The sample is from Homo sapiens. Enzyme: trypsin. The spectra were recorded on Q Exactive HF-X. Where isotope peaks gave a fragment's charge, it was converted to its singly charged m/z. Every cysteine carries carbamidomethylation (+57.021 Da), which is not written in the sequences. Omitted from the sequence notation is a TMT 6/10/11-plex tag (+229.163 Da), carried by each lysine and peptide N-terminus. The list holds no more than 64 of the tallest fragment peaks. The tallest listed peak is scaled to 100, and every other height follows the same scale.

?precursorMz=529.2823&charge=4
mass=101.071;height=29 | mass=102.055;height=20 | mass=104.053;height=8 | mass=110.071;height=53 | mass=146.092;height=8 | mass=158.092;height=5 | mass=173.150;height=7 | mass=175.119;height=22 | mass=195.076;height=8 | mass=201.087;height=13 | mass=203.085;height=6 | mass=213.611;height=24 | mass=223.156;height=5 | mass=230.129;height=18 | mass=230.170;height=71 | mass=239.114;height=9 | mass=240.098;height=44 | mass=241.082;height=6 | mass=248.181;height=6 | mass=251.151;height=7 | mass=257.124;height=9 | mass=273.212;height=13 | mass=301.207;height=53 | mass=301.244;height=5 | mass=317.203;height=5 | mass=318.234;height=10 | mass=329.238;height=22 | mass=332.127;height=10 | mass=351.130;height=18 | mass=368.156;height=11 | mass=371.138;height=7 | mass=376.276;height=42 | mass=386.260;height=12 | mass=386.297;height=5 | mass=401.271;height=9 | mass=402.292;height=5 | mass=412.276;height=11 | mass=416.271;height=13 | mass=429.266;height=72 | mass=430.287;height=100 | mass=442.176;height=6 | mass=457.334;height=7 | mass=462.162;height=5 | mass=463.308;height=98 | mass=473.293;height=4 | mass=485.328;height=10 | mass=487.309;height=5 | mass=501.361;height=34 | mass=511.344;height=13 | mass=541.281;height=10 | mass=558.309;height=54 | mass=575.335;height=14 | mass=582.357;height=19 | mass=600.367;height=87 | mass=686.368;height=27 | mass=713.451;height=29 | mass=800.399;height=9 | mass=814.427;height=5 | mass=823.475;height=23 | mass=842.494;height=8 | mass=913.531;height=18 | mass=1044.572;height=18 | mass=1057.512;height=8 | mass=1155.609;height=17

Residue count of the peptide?
It contains 14 residues.

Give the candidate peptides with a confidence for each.
AQEQQQQMAELHSK
Est. probability: 99%
Close rivals: nothing close

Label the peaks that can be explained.
immonium Q 101.071, immonium E 102.055, immonium M 104.053, immonium H 110.071, int AE 201.087, int MA 203.085, int LH-28 223.156, whole tag 230.170, int LH 251.151, int QQ 257.124, a1 273.212, b1 301.207, int MAE 332.127, y1 376.276, a2 401.271, b2 429.266, y2 463.308, b3-17 541.281, b3 558.309, y3-18 582.357, y3 600.367, b4 686.368, y4 713.451, b5 814.427, y5 842.494, y6 913.531, y7 1044.572, y8-17 1155.609